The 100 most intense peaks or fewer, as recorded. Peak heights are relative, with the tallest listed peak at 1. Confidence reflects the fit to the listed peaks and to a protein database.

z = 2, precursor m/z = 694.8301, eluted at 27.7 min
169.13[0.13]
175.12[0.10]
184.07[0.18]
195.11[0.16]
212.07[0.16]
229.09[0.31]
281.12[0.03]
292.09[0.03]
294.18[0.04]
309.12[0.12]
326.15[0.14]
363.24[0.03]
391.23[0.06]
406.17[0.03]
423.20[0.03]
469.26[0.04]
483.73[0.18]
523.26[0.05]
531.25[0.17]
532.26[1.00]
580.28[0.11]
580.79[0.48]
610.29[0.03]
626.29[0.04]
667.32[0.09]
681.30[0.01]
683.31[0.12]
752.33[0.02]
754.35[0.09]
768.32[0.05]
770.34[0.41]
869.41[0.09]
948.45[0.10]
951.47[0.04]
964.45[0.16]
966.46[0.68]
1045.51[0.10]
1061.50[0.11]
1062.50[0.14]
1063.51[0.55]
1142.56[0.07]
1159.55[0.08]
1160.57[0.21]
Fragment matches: none made
Plausible peptides: not identified
Measured neutral mass: 1387.646 Da

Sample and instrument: Material from Salmo salar was analysed. The sample: material: blood plasma. enzyme=trypsin. The peptides were measured on Q Exactive.